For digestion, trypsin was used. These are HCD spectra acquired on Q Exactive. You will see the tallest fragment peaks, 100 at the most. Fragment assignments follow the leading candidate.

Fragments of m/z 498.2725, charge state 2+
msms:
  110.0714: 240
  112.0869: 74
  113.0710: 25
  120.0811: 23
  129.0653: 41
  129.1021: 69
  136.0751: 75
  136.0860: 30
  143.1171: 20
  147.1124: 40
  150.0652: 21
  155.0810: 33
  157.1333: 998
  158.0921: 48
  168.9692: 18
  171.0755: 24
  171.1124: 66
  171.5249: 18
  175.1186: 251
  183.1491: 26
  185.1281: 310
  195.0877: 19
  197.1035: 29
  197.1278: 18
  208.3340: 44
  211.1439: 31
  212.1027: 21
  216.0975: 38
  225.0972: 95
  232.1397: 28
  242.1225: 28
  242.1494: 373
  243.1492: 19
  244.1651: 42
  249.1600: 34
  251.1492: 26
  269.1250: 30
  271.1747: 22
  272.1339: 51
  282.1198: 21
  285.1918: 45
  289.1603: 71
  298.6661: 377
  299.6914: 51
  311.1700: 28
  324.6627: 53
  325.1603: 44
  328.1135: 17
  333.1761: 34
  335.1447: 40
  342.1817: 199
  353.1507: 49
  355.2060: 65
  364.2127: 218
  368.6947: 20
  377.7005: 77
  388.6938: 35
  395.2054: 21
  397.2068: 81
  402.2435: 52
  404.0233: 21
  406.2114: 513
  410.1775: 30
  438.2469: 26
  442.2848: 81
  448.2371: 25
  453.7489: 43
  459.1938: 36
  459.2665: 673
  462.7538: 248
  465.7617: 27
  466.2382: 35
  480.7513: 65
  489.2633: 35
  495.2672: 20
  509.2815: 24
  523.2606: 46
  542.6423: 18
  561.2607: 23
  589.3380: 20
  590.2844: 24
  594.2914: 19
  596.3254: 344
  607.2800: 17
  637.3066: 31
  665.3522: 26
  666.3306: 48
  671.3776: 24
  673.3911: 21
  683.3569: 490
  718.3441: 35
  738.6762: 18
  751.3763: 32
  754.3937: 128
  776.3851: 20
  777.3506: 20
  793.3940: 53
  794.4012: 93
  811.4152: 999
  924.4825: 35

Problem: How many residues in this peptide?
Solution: 10 residues.

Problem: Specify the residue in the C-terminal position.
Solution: The residue is arginine (R).

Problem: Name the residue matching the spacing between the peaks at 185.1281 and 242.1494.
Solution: A gap of 57.0213 fits glycine (G), residue mass 57.0215.

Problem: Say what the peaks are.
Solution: 175.1186 -> y1 +R, 289.1603 -> y2 +N, 402.2435 -> y3 +I, 459.2665 -> y4 +G, 596.3254 -> y5 +H, 298.6661 -> y5²⁺, 683.3569 -> y6 +S, 342.1817 -> y6²⁺, 754.3937 -> y7 +A, 377.7005 -> y7²⁺, 811.4152 -> y8 +G, 406.2114 -> y8²⁺, 462.7538 -> y9²⁺ +L, 185.1281 -> b2 +AL, 242.1494 -> b3 +G, 158.0921 -> y1-NH3, 272.1339 -> y2-NH3, 665.3522 -> y6-H2O, 666.3306 -> y6-NH3, 333.1761 -> y6-H2O²⁺, 368.6947 -> y7-H2O²⁺, 397.2068 -> y8-H2O²⁺, 453.7489 -> y9-H2O²⁺, 157.1333 -> a2, 489.2633 -> precursor-H2O²⁺, 129.0653 -> internal-GA, 143.1171 -> internal-LG-CO, 171.1124 -> internal-LG, 195.0877 -> internal-HG, 197.1035 -> internal-SH-CO, 216.0975 -> internal-GAS, 225.0972 -> internal-SH, 282.1198 -> internal-SHG, 395.2054 -> internal-SHGI, 110.0714 -> imm(H), 112.0869 -> imm(R-NH3)

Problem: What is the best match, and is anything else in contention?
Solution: ALGASHGINR 0.99

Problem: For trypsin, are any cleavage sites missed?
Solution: Missed cleavages: none.

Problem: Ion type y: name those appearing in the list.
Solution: y1, y2, y3, y4, y5, y6, y7, y8 and y9.

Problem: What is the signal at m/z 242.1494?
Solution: m/z 242.1494 is labelled b3, which refers to the first 3 residues (ALG), charge 1+.